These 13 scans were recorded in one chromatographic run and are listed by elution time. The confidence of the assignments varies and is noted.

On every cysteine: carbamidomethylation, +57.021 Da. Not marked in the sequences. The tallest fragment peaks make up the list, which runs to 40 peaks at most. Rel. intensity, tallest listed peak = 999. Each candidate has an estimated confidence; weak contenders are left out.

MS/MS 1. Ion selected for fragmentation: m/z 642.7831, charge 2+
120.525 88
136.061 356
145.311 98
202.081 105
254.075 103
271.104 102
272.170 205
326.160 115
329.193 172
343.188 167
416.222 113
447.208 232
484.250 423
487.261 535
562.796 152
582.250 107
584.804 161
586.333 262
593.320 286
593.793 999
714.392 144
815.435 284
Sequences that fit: {"SNS[+79.9663]TTQVSQPR": 0.80, "SNST[+79.9663]TQVSQPR": 0.15, "S[+79.9663]NSTTQVSQPR": 0.05}
These differ only in where the modification sits.
Protein match: Centrosomal protein of 131 kDa (CEP131, Q9UPN4)
Ion assignments, assuming the first: [(202.08, "b2"), (271.10, "b3-H3PO4"), (272.17, "y2"), (487.26, "y4"), (586.33, "y5"), (593.79, "precursor-H3PO4(2+)"), (714.39, "y6"), (815.44, "y7")]

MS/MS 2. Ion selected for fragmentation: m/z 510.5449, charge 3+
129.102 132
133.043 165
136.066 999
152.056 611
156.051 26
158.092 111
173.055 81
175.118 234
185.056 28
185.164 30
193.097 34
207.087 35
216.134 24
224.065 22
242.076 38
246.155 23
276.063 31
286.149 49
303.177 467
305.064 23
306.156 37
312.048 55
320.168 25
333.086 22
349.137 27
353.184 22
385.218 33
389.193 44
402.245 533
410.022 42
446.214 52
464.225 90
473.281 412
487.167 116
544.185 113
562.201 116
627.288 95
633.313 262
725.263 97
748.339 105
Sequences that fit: {"HS[+79.9663]VTGYGDCAVGAR": 0.99}
Theoretical neutral mass: 1528.6130 Da
Protein match: LIM domain-containing protein ajuba (AJUBA, Q96IF1)
Ion assignments: [(133.04, "immonium C(cam)"), (158.09, "y1-NH3"), (173.06, "GD internal"), (175.12, "y1"), (207.09, "b2-H3PO4"), (246.16, "y2"), (276.06, "DC internal"), (286.15, "y3-NH3"), (303.18, "y3"), (305.06, "b2"), (306.16, "b3-H3PO4"), (333.09, "GDC internal"), (385.22, "y4-NH3"), (402.25, "y4"), (464.23, "b5-H3PO4"), (473.28, "y5"), (487.17, "b4-H2O"), (544.19, "b5-H2O"), (562.20, "b5"), (627.29, "b6-H3PO4"), (633.31, "y6"), (725.26, "b6"), (748.34, "y7")]

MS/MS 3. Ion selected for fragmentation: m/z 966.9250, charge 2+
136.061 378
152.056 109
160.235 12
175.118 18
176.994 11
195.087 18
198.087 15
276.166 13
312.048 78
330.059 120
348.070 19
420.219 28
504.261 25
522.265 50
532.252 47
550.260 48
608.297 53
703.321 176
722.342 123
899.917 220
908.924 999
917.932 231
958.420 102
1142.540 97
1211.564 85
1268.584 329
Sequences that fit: {"QSLTHGS[+79.9663]SGYINSTGSTR": 0.95}
Theoretical neutral mass: 1931.8374 Da
Protein match: Collagen alpha-1(XVII) chain (COL17A1, Q9UMD9)
Ion assignments: [(175.12, "y1"), (198.09, "b2-H2O"), (276.17, "y2"), (420.22, "y4"), (550.26, "b5-NH3"), (608.30, "y6"), (703.32, "y14-H3PO4(2+)"), (722.34, "y7"), (917.93, "precursor-H3PO4(2+)"), (1142.54, "y11"), (1211.56, "y12-H3PO4"), (1268.58, "y13-H3PO4")]

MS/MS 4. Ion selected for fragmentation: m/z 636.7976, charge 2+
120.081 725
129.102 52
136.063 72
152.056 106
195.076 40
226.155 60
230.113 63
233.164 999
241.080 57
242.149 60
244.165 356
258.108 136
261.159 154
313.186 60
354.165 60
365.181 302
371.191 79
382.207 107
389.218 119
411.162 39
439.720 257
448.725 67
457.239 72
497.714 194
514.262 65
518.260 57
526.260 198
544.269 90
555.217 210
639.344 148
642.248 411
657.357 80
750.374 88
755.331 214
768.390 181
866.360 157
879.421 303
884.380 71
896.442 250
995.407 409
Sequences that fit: {"FIQELSGSS[+79.9663]PK": 0.98}
Theoretical neutral mass: 1271.5799 Da
Protein match: Transcription factor AP-4 (TFAP4, Q01664)
Ion assignments: [(120.08, "immonium F"), (129.10, "y1-H2O"), (226.16, "y2-H2O"), (230.11, "QE-CO internal"), (233.16, "a2"), (242.15, "IQ internal"), (244.17, "y2"), (258.11, "QE internal"), (261.16, "b2"), (313.19, "y3-H3PO4"), (371.19, "IQE internal"), (389.22, "b3"), (411.16, "y3"), (457.24, "y5-H3PO4"), (497.71, "y9-H2O(2+)"), (518.26, "b4"), (544.27, "y6-H3PO4"), (555.22, "y5"), (642.25, "y6"), (657.36, "y7-H3PO4"), (755.33, "y7"), (866.36, "y8-H2O"), (884.38, "y8"), (995.41, "y9-NH3")]

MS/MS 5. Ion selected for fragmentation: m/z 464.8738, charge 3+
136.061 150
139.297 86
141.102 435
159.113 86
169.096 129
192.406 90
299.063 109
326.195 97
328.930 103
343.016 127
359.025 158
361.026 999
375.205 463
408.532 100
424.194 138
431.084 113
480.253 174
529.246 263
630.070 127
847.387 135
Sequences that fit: {"APPS[+79.9663]LPHS[+79.9663]ASLR": 0.30, "APPS[+79.9663]LPHSAS[+79.9663]LR": 0.30}
These differ only in where the modification sits.
Ion assignments, assuming the first: [(141.10, "a2"), (169.10, "b2"), (375.21, "y7-H3PO4(2+)"), (424.19, "y7(2+)"), (847.39, "y7")]

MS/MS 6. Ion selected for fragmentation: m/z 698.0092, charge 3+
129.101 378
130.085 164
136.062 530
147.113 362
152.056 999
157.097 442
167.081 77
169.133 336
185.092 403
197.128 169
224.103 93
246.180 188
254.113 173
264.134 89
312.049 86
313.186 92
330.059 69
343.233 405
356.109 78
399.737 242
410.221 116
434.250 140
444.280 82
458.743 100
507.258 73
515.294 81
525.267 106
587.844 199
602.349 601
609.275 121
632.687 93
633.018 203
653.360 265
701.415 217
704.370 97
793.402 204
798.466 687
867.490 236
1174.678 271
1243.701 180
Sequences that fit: {"SPSGPVKS[+79.9663]PPLS[+79.9663]PVGTTPVK": 0.90}
Theoretical neutral mass: 2091.0054 Da
Protein match: Ashwin (C2orf49, Q9BVC5)
Ion assignments: [(129.10, "y1-H2O"), (130.09, "y1-NH3"), (147.11, "y1"), (157.10, "a2"), (167.08, "b2-H2O"), (169.13, "PV-CO internal"), (185.09, "b2"), (197.13, "PV internal"), (246.18, "y2"), (254.11, "b3-H2O"), (343.23, "y3"), (399.74, "y8(2+)"), (410.22, "b9-H3PO4(2+)"), (434.25, "y9-H3PO4(2+)"), (444.28, "y4"), (458.74, "b10-H3PO4(2+)"), (507.26, "b6-H2O"), (515.29, "b11-H3PO4(2+)"), (525.27, "b6"), (587.84, "y12-H3PO4(2+)"), (602.35, "y6"), (653.36, "b7"), (701.42, "y7"), (798.47, "y8"), (867.49, "y9-H3PO4"), (1174.68, "y12-H3PO4")]

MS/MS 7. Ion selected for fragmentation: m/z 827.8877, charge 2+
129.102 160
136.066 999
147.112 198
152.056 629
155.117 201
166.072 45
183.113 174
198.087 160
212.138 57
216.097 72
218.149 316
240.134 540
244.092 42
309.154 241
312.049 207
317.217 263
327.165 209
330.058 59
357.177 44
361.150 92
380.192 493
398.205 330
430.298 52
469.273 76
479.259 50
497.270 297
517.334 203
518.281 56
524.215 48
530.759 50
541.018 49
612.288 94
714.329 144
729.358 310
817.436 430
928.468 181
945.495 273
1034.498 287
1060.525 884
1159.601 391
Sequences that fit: {"S[+79.9663]IGSAVDQGNESIVAK": 0.98}
Theoretical neutral mass: 1653.7611 Da
Protein match: Rac GTPase-activating protein 1 (RACGAP1, Q9H0H5)
Ion assignments: [(129.10, "y1-H2O"), (147.11, "y1"), (183.11, "b2-H3PO4"), (198.09, "GSA-H2O internal"), (216.10, "GSA internal"), (218.15, "y2"), (240.13, "b3-H3PO4"), (244.09, "DQ internal"), (317.22, "y3"), (327.17, "b4-H3PO4"), (398.21, "b5-H3PO4"), (430.30, "y4"), (497.27, "b6-H3PO4"), (517.33, "y5"), (530.76, "y10(2+)"), (612.29, "b7-H3PO4"), (817.44, "y8"), (928.47, "y9-NH3"), (945.50, "y9"), (1060.53, "y10"), (1159.60, "y11")]

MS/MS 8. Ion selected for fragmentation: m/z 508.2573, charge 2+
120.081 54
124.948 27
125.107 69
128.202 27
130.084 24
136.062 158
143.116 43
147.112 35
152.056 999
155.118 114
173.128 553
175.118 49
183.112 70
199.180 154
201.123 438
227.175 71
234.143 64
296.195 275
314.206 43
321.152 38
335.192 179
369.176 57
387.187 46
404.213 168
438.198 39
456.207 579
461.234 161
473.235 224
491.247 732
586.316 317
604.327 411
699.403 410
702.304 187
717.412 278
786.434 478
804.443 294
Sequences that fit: {"LSLLSS[+79.9663]TSK": 0.85, "LSLLS[+79.9663]STSK": 0.10}
These differ only in where the modification sits.
Theoretical neutral mass: 1014.4998 Da
Ion assignments, assuming the first: [(130.08, "y1-NH3"), (147.11, "y1"), (173.13, "a2"), (183.11, "b2-H2O"), (199.18, "LL-CO internal"), (201.12, "b2"), (227.18, "LL internal"), (234.14, "y2"), (296.20, "b3-H2O"), (314.21, "b3"), (335.19, "y3"), (404.21, "y4-H3PO4"), (491.25, "y5-H3PO4"), (604.33, "y6-H3PO4"), (702.30, "y6"), (717.41, "y7-H3PO4"), (804.44, "y8-H3PO4")]

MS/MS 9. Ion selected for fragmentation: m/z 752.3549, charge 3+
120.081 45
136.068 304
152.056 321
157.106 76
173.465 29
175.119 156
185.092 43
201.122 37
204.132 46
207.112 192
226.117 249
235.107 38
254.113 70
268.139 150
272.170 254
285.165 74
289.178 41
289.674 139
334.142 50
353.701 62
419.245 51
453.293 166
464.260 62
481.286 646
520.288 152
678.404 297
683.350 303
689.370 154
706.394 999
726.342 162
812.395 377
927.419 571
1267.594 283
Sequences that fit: {"QRPVPQPSSAS[+79.9663]LDEYTLMR": 0.55, "QRPVPQPSS[+79.9663]ASLDEYTLMR": 0.35, "QRPVPQPS[+79.9663]SASLDEYTLMR": 0.10}
These differ only in where the modification sits.
Protein match: Insulin receptor substrate 2 (IRS2, Q9Y4H2)
Ion assignments, assuming the first: [(157.11, "y1-H2O"), (175.12, "y1"), (185.09, "PS internal"), (226.12, "PQ internal"), (268.14, "b2-NH3"), (285.17, "b2"), (289.67, "b5(2+)"), (353.70, "b6(2+)"), (419.25, "y3"), (453.29, "a4"), (464.26, "b4-NH3"), (481.29, "b4"), (520.29, "y4"), (678.40, "a6"), (683.35, "y5"), (689.37, "b6-NH3"), (706.39, "b6"), (726.34, "y13-H3PO4(2+)"), (812.40, "y6"), (927.42, "y7"), (1267.59, "y11-H3PO4")]

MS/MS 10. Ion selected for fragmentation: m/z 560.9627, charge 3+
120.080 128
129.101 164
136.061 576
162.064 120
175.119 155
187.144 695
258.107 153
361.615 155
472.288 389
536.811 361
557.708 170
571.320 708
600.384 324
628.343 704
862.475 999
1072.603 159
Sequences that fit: {"LTLNS[+79.9663]PIFDKPLSR": 0.99}
Theoretical neutral mass: 1679.8648 Da
Protein match: Cyclin-dependent kinase 16 (CDK16, Q00536)
Ion assignments: [(120.08, "immonium F"), (175.12, "y1"), (187.14, "a2"), (472.29, "y4"), (536.81, "y9(2+)"), (571.32, "y10-H3PO4(2+)"), (600.38, "y5"), (628.34, "y11-H3PO4(2+)"), (862.48, "y7"), (1072.60, "y9")]

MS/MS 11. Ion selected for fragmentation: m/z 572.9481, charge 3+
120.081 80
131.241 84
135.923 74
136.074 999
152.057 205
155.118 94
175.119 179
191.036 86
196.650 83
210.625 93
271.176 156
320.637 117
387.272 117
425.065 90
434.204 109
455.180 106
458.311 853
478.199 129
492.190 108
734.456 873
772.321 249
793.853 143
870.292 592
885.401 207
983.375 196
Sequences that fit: {"RTSS[+79.9663]EDNLYLAVLR": 0.35, "RTS[+79.9663]SEDNLYLAVLR": 0.35, "RT[+79.9663]SSEDNLYLAVLR": 0.20}
These differ only in where the modification sits.
Protein match: Isoform 4 of Plectin (PLEC, Q15149-4)
Ion assignments, assuming the first: [(136.07, "immonium Y"), (175.12, "y1"), (271.18, "y2-NH3"), (387.27, "y3"), (458.31, "y4"), (492.19, "b8(2+)"), (734.46, "y6"), (772.32, "b7-H3PO4"), (870.29, "b7"), (885.40, "b8-H3PO4"), (983.38, "b8")]

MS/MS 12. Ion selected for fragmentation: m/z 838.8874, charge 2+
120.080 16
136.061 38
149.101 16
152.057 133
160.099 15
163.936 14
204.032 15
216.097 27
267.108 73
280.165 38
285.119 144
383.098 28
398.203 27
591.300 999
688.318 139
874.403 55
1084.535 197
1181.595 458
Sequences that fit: {"NTS[+79.9663]LPPLWSPEAER": 0.85}
Theoretical neutral mass: 1675.7607 Da
Protein match: Nuclear pore complex protein Nup153 (NUP153, P49790)
Ion assignments: [(216.10, "b2"), (285.12, "b3-H3PO4"), (383.10, "b3"), (398.20, "b4-H3PO4"), (591.30, "y10(2+)"), (688.32, "y6"), (874.40, "y7"), (1084.54, "y9"), (1181.60, "y10")]

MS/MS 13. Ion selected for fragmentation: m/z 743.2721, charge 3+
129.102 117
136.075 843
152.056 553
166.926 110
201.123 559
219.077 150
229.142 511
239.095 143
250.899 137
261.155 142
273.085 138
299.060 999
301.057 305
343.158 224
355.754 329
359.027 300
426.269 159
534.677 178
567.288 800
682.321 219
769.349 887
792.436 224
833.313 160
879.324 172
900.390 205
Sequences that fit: {"SMGYDDLDY[+79.9663]GMMSDYGTAR": 0.40, "S[+79.9663]MGYDDLDYGMMSDYGTAR": 0.30, "SMGY[+79.9663]DDLDYGMMSDYGTAR": 0.20}
These differ only in where the modification sits.
Protein match: Catenin delta-1 (CTNND1, O60716)
Ion assignments, assuming the first: [(136.08, "immonium Y"), (219.08, "b2"), (567.29, "y5"), (682.32, "y6"), (769.35, "y7"), (879.32, "b8-H2O"), (900.39, "y8")]

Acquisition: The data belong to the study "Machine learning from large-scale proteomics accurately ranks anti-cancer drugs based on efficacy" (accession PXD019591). The analysed material came from Homo sapiens. Sample conditions: material: cancer cell line. Peptides were produced with trypsin as the protease. The peptides were measured on Q Exactive Plus.